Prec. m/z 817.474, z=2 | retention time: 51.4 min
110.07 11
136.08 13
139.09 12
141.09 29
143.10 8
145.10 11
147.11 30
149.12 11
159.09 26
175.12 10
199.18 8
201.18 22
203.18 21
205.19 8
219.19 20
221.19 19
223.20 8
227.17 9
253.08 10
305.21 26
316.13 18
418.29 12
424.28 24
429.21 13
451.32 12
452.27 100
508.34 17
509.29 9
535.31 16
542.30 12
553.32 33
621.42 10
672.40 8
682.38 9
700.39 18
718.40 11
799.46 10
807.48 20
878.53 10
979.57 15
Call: ILWEITAGELGK[+304.2054] (99%)
Calculated monoisotopic mass: 1632.9394 Da
Matched intensity: 22%
Cleavages seen: 8 of 11
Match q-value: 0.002
Source protein: Neuroendocrine differentiation factor (C7M84_012205, A0A3R7M0H0)
Observed mass: 1632.933 Da
Fragment ions:
159.09 W immonium
199.18 a2
227.17 b2
429.21 internal LWE
451.32 y1
508.34 y2
542.30 b4
621.42 y3
807.48 y5
878.53 y6
979.57 y7

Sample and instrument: Sample origin: Penaeus vannamei. Sample conditions: material: hepatopancreas; treatment: white spot syndrome virus infection; time: 12 h post infection. The digestion used trypsin. Source instrument: Q Exactive HF.